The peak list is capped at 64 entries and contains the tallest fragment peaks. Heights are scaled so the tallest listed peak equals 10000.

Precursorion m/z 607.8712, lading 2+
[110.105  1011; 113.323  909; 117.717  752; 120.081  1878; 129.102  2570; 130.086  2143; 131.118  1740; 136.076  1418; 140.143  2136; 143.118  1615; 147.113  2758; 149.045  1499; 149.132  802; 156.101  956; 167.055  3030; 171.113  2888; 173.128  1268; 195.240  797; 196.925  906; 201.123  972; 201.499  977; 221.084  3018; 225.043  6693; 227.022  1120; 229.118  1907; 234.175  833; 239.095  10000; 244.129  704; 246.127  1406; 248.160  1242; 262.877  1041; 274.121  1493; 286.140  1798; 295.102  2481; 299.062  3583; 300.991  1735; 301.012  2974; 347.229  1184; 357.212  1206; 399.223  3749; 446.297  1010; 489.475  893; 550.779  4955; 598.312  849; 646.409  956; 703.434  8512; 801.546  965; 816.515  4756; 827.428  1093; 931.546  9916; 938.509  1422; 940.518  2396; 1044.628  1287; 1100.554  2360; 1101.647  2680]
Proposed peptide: LGIDLGK[Lactyl]VVTK (prob. 0.90)
Elemental formula: C55H99N13O17 | Calculated monoisotopic mass: 1213.7282 Da | Explained intensity: 40% | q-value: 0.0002
Peak identities: 931.546 is y8; 703.434 is y6; 816.515 is y7; 399.223 is b4; 171.113 is b2; 147.113 is y1; 1101.647 is y10; 129.102 is y1-H2O; 130.086 is y1-NH3; 286.140 is int(GID); 143.118 is a2; 1044.628 is y9; 248.160 is y2; 357.212 is int(GK[Lactyl]V); 347.229 is y3; 446.297 is y4; 646.409 is y5

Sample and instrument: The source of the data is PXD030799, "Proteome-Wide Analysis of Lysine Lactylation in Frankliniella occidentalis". Sample: Frankliniella sp. BIOUG14947-G11. Sample details: material: whole insect; extract: anti-lactyllysine immunoaffinity enrichment. Enzymatic digestion was performed using trypsin. Fragmentation was carried out by HCD, with Q Exactive HF as the instrument.